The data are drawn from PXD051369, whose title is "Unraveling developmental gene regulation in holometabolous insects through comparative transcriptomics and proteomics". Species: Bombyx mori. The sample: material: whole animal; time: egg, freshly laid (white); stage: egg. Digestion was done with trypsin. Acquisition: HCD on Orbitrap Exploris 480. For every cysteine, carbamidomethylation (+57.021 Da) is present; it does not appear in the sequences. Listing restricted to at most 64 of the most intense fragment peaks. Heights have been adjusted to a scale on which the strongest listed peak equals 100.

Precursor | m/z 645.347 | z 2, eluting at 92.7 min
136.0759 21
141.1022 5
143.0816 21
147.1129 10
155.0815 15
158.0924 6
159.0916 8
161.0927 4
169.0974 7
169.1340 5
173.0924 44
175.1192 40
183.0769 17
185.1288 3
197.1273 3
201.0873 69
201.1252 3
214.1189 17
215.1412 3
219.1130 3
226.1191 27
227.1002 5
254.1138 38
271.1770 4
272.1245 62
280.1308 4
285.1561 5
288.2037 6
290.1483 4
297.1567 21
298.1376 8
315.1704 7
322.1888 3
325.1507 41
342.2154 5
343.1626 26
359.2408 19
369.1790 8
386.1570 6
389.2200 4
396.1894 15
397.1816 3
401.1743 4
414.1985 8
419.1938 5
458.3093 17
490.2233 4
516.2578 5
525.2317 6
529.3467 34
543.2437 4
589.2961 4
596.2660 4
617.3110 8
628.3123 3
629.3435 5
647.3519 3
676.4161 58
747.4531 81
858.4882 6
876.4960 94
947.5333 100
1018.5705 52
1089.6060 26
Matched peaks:
| m/z | ion |
|---|---|
| 175.12 | y1 +R |
| 288.20 | y2 +L |
| 359.24 | y3 +A |
| 458.31 | y4 +V |
| 529.35 | y5 +A |
| 676.42 | y6 +F |
| 747.45 | y7 +A |
| 876.50 | y8 +E |
| 947.53 | y9 +A |
| 1018.57 | y10 +A |
| 1089.61 | y11 +A |
| 201.09 | b2 +EA |
| 272.12 | b3 +A |
| 343.16 | b4 +A |
| 414.20 | b5 +A |
| 543.24 | b6 +E |
| 158.09 | y1-NH3 |
| 271.18 | y2-NH3 |
| 342.22 | y3-NH3 |
| 858.49 | y8-H2O |
| 183.08 | b2-H2O |
| 254.11 | b3-H2O |
| 325.15 | b4-H2O |
| 396.19 | b5-H2O |
| 525.23 | b6-H2O |
| 596.27 | b7-H2O |
| 173.09 | a2 |
| 143.08 | internal AA |
| 185.13 | internal AL |
| 214.12 | internal AAA |
| 219.11 | internal AF |
| 285.16 | internal AAAA |
| 290.15 | internal AFA |
| 389.22 | internal AFAV |
| 419.19 | internal AEAF |
Plausible peptides:
#1 EAAAAEAFAVALR [99%]
Molecular formula: C57H92N16O18
Calculated mass: 1288.6776 Da
Cleavages seen: 11 of 12
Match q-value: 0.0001
Protein match: T-complex protein 1 subunit beta (Q2F6C2)
Residues: 433-445
Taxon: Bombyx mori
Measured neutral mass: 1288.679 Da